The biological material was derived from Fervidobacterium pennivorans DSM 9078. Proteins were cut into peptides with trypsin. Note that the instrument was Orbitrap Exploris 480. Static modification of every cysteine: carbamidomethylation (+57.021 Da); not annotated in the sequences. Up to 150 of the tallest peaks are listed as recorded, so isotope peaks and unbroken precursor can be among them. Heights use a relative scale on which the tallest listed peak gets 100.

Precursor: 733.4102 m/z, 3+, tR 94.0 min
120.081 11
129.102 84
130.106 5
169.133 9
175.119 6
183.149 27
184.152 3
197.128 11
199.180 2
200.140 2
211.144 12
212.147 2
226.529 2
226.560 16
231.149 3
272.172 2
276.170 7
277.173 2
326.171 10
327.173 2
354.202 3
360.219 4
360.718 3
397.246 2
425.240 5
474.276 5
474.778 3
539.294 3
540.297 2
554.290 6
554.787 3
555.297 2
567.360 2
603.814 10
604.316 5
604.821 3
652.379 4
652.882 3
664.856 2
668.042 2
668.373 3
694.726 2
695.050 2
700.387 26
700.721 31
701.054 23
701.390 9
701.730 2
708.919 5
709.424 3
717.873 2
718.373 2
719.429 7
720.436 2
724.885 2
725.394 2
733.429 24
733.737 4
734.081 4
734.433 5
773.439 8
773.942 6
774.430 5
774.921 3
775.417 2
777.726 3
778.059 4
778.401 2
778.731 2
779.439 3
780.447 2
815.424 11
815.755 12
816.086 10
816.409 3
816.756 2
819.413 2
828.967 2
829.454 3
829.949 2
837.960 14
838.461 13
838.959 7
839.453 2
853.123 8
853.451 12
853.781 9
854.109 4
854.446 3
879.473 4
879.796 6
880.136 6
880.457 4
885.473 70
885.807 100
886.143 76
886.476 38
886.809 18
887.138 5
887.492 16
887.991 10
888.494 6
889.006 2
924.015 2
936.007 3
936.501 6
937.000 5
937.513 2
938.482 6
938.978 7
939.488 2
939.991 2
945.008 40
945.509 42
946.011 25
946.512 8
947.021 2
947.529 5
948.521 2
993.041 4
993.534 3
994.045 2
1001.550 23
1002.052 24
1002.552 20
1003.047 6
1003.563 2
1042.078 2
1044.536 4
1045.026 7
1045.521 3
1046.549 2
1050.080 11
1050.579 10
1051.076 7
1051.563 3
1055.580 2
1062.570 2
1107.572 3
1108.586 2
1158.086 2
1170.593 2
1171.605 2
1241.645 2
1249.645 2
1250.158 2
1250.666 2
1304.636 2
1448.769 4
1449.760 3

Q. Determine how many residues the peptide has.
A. Its length is 18 residues.

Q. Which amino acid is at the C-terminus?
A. R, that is, arginine.

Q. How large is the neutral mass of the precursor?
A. Applying (m/z − 1.00728) × 3 yields 2197.209 Da.

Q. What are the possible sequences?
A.
1. VPIDVEEILKDLDKYRPR (99%)

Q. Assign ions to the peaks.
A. a2 at 169.133, y1 at 175.119, b2 at 197.128, y2 at 272.172, PID internal at 326.171, PID internal iso1 at 327.173, y5^2 at 360.219, y5^2 iso1 at 360.718, a4 at 397.246, b4 at 425.240, y7^2 at 474.276, y7^2 iso1 at 474.778, y10^2 at 652.379, y10^2 iso1 at 652.882, y17^3 at 700.387, y17^3 iso1 at 700.721, y17^3 iso2 at 701.054, y17^3 iso3 at 701.390, y11^2 at 708.919, y11^2 iso1 at 709.424, y5 at 719.429, y5 iso1 at 720.436, y12^2 at 773.439, y12^2 iso1 at 773.942, y13-17^2 at 829.454, y13-17^2 iso1 at 829.949, y13^2 at 837.960, y13^2 iso1 at 838.461, y13^2 iso2 at 838.959, y14^2 at 887.492, y14^2 iso1 at 887.991, y14^2 iso2 at 888.494, y15-18^2 at 936.007, y15-17^2 at 936.501, y15-17^2 iso1 at 937.000, y15^2 at 945.008, y15^2 iso1 at 945.509, y15^2 iso2 at 946.011, y15^2 iso3 at 946.512, y16-17^2 at 993.041, y16^2 at 1001.550, y16^2 iso1 at 1002.052, y16^2 iso2 at 1002.552, y16^2 iso3 at 1003.047, y17^2 at 1050.080, y17^2 iso1 at 1050.579, y17^2 iso2 at 1051.076, y8 at 1062.570